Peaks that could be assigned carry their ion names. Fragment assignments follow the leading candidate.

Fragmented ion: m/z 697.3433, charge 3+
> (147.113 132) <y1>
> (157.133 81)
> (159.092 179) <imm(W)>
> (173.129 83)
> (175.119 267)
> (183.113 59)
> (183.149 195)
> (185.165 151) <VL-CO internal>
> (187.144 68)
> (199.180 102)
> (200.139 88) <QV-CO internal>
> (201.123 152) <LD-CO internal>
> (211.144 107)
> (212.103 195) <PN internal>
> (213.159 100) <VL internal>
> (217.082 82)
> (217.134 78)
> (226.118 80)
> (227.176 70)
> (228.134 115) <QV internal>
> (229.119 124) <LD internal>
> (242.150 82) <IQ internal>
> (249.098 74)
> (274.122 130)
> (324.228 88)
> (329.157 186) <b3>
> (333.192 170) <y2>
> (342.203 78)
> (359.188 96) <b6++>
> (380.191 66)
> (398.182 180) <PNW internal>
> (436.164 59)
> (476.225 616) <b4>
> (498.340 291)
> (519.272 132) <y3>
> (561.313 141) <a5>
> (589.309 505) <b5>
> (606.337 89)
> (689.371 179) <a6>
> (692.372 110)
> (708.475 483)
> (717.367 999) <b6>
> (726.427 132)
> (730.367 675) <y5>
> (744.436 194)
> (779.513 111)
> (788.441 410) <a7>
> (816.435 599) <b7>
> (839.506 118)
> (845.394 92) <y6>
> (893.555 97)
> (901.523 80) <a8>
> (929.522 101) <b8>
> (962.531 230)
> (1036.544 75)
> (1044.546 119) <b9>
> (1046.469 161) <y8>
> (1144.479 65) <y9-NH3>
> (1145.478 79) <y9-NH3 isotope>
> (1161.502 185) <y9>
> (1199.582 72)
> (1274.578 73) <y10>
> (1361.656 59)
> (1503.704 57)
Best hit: RGDFIQVLDNSDPNWWK
P(correct): 0.99
Modified residues: none; Matched intensity: 65%; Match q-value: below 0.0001; From protein: Growth factor receptor-bound protein 2b (LOC127356358, A0A8P4JYS7); Location: 179-195; Species: Dicentrarchus labrax; Residues whose order the peaks leave open: R1-D3, N10-S11, P13-N14
Probable second peptide in the scan: IC[Carbamidomethyl]FQITHDALNAPLPILR (3+, m/z 698.05): y1 175.119, b2 274.122, y4 498.340, y6 708.475, y7 779.513, y8 893.555, b10 1199.582

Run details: This one is from Dicentrarchus labrax. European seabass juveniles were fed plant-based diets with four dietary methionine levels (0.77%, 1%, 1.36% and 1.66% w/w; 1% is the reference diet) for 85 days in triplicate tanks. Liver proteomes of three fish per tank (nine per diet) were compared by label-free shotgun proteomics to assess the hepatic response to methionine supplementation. Recorded for this sample: material: liver; time: 85 days of feeding. The peptides come from proteins digested with trypsin. Analysis was carried out on Q Exactive.